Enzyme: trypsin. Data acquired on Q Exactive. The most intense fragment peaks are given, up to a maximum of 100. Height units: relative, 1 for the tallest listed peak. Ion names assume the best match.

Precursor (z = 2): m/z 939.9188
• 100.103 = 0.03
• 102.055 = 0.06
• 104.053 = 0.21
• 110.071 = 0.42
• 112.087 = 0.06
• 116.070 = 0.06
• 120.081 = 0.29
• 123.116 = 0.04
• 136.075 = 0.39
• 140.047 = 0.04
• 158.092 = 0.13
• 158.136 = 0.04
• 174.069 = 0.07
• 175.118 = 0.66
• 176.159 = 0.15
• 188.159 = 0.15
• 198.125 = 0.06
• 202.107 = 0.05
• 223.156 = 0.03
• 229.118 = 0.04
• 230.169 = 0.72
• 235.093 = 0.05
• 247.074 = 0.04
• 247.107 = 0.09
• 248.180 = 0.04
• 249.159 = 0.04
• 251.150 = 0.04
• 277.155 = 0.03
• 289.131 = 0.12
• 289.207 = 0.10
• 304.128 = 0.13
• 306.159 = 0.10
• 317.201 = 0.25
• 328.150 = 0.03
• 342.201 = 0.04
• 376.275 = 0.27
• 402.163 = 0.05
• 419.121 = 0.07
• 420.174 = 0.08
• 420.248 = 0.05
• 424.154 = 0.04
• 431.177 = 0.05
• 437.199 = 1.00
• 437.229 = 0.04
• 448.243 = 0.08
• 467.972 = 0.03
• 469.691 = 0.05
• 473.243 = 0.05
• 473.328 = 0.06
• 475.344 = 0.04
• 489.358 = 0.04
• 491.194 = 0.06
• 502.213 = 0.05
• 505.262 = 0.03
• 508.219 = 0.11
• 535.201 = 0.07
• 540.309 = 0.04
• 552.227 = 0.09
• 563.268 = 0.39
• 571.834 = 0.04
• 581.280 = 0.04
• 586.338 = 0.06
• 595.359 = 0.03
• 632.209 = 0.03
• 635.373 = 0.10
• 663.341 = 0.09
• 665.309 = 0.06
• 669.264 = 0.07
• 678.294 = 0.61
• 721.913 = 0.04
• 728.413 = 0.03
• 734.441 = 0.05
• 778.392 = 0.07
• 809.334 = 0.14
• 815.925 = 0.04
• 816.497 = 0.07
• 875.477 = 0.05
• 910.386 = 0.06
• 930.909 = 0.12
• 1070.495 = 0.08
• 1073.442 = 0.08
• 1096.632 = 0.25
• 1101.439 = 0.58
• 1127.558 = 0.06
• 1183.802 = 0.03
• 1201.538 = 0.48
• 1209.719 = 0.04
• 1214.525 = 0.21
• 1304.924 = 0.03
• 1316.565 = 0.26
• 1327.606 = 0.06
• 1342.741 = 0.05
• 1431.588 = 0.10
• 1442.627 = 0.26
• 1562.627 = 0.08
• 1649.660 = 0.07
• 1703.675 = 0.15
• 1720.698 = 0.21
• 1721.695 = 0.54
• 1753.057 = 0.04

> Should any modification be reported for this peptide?
Yes, as follows: a TMT 6/10/11-plex tag on the N-terminus.

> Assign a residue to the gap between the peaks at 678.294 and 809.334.
The residue mass of methionine (M) is 131.040, which matches the gap of 131.040.

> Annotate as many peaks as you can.
| m/z | ion |
|---|---|
| 437.199 | y3 |
| 230.169 | intact tag |
| 175.118 | y1 |
| 678.294 | b4 |
| 1101.439 | b7 |
| 1201.538 | y9 |
| 563.268 | b3 |
| 136.075 | imm(Y) |
| 1316.565 | y10 |
| 1442.627 | b10 |
| 317.201 | b1 |
| 1214.525 | b8 |
| 104.053 | imm(M) |
| 809.334 | b5 |
| 158.092 | y1-17 |
| 930.909 | precursor-18^2 |
| 289.131 | y2-17 |
| 289.207 | a1 |
| 306.159 | y2 |
| 1431.588 | y11 |
| 552.227 | y4 |
| 420.174 | y3-17 |
| 448.243 | b2 |
| 1562.627 | y12 |
| 1070.495 | y8 |
| 1073.442 | a7 |
| 535.201 | y4-17 |
| 778.392 | y6 |
| 1327.606 | b9 |
| 102.055 | imm(E) |
| 112.087 | imm(R-17) |
| 665.309 | y5 |
| 491.194 | int IDMM |
| 420.248 | a2 |
| 473.243 | int IIDM |
| 247.074 | int MD |
| 342.201 | int IID |
| 424.154 | int MEY |
| 229.118 | int ID |
| 249.159 | int YI-28 |
| 505.262 | int YIID |
| 277.155 | int YI |

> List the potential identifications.
(tmt)-SMDDMEYIIDMMR - 99%

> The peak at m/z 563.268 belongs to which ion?
The peak at m/z 563.268 is assigned to b3, which represents the first 3 residues (SMD), charge 1+.

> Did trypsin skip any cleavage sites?
No, none.

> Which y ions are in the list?
y1, y2, y3, y4, y5, y6, y8, y9, y10, y11 and y12.

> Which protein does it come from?
DUF885 domain-containing protein (NEMVEDRAFT_v1g203853, A7RY40), residues 239 to 251.